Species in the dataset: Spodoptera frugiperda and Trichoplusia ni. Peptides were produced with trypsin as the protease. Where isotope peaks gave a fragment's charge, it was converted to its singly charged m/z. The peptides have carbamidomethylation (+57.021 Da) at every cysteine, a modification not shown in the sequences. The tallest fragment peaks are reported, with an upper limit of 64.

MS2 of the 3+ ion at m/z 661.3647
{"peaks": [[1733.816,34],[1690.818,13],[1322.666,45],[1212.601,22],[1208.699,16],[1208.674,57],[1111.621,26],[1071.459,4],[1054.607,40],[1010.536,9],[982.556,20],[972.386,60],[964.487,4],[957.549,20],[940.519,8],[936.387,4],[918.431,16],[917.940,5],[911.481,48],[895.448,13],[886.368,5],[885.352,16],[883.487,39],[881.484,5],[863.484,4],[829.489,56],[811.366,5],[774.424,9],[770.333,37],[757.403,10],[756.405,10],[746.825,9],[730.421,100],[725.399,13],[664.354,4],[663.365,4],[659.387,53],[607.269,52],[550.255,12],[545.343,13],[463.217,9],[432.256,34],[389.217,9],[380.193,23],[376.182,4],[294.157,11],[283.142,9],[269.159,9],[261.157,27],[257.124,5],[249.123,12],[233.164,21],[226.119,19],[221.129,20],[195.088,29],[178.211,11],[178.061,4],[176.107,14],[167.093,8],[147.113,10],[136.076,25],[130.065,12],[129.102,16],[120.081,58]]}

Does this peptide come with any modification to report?
None.

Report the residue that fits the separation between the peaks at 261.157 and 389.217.
Gap of 128.060 observed, consistent with residue mass 128.059 for glutamine (Q).

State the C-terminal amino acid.
Arginine (R).

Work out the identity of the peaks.
432.256 is y4, 545.343 is y5, 659.387 is y6, 730.421 is y7, 829.489 is y8, 957.549 is y9, 1054.607 is y10, 1111.621 is y11, 1208.674 is y12, 261.157 is b2, 389.217 is b3, 774.424 is b7, 940.519 is y9-NH3, 756.405 is b7-H2O, 757.403 is b7-NH3, 233.164 is a2, 226.119 is internal PQ, 257.124 is internal QQ, 283.142 is internal GPQ, 380.193 is internal PGPQ, 120.081 is immonium F

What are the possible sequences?
FIQQGSLPGPQVANIGVTR
Probability: 99%
Could also be: none

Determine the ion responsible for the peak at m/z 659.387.
The m/z 659.387 peak is y6, meaning the last 6 residues (NIGVTR), charge 1+.

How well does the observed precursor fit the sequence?
-1.1 ppm, based on a calculated m/z of 661.3654.

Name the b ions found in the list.
b2, b3 and b7.

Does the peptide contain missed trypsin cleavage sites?
None were missed.